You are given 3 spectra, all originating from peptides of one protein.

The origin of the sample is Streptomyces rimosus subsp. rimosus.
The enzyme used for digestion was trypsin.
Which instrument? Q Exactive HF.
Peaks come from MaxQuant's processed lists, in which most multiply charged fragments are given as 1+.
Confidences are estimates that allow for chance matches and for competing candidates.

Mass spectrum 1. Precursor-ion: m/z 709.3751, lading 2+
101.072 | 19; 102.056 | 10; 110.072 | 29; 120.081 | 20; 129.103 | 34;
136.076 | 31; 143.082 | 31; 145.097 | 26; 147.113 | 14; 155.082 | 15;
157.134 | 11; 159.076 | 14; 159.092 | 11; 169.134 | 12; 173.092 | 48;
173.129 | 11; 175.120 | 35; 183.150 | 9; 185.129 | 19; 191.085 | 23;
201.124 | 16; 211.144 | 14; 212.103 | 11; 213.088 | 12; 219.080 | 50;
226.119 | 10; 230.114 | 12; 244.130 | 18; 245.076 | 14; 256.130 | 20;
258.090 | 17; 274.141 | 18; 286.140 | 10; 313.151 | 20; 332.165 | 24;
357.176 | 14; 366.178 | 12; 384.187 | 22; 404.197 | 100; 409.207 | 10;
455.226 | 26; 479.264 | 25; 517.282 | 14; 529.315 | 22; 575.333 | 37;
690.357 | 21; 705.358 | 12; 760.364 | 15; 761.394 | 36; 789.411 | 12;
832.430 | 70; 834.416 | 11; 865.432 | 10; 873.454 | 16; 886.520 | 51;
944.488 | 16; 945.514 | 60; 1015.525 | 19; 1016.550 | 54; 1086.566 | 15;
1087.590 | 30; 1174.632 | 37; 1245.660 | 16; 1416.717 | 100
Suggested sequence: TAASAALAADWLTR
Match probability: 99%
Identified fragments:
* 145.10 = a2
* 155.08 = b2-H2O
* 159.09 = imm W
* 173.09 = b2
* 175.12 = y1
* 212.10 = AAS-H2O internal
* 226.12 = b3-H2O
* 230.11 = AAS internal
* 244.13 = b3
* 313.15 = b4-H2O
* 384.19 = b5-H2O
* 455.23 = b6-H2O
* 575.33 = y4
* 690.36 = y5
* 761.39 = y6
* 832.43 = y7
* 945.51 = y8
* 1016.55 = y9
* 1087.59 = y10
* 1174.63 = y11
* 1245.66 = y12

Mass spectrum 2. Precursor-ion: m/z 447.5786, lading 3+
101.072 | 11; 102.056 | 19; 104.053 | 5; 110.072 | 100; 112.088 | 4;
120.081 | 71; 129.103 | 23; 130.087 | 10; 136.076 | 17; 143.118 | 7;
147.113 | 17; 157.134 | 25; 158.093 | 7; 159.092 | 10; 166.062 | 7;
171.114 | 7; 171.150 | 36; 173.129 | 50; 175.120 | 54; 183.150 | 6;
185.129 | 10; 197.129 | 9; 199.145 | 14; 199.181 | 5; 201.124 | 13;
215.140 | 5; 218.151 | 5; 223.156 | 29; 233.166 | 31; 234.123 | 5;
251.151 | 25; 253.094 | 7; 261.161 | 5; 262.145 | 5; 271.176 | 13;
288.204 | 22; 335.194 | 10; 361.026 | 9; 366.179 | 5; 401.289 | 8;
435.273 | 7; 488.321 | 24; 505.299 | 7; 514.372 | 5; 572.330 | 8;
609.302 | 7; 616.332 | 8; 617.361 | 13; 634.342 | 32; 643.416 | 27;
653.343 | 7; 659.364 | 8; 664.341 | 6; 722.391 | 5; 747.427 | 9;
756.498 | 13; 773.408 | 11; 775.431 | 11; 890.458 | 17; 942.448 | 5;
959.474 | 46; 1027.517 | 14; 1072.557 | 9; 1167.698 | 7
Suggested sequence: TVLHDSAESLIR
Match probability: 99%
Identified fragments:
* 102.06 = imm E
* 110.07 = imm H
* 112.09 = imm R-NH3
* 158.09 = y1-NH3
* 173.13 = a2
* 175.12 = y1
* 201.12 = b2
* 271.18 = y2-NH3
* 288.20 = y2
* 366.18 = LHD internal
* 401.29 = y3
* 488.32 = y4
* 617.36 = y5
* 775.43 = y7
* 890.46 = y8
* 1027.52 = y9

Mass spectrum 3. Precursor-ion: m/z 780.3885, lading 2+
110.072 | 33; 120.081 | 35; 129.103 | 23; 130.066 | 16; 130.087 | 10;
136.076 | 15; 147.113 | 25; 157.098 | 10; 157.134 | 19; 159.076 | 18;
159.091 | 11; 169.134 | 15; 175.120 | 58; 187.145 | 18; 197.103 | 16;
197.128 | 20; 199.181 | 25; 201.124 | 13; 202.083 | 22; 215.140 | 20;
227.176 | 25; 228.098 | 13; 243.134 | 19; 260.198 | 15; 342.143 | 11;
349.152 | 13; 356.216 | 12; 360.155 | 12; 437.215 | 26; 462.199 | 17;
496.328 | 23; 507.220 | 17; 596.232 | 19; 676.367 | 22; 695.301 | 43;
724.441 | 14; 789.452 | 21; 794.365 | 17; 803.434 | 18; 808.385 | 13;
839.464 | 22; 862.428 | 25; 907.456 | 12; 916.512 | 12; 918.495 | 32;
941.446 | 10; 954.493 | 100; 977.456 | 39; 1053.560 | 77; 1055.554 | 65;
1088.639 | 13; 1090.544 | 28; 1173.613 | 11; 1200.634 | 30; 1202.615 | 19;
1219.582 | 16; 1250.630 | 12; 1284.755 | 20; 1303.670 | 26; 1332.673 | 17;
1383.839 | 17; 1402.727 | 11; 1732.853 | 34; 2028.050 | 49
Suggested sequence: ASSNFVDDVEHVLK
Match probability: 99%
Identified fragments:
* 110.07 = imm H
* 120.08 = imm F
* 129.10 = y1-H2O
* 130.09 = y1-NH3
* 147.11 = y1
* 159.08 = b2
* 228.10 = b3-H2O
* 260.20 = y2
* 342.14 = b4-H2O
* 349.15 = SNF internal
* 360.16 = b4
* 496.33 = y4
* 507.22 = b5
* 724.44 = y6
* 839.46 = y7
* 954.49 = y8
* 1053.56 = y9
* 1200.63 = y10

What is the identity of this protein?
Alanine dehydrogenase (SRIMR7_20510, A0ABY3Z3Y4).

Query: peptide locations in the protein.
TAASAALAADWLTR (125-138), TVLHDSAESLIR (198-209), ASSNFVDDVEHVLK (252-265).

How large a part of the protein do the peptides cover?
12% of the protein: 40 of 347 residues.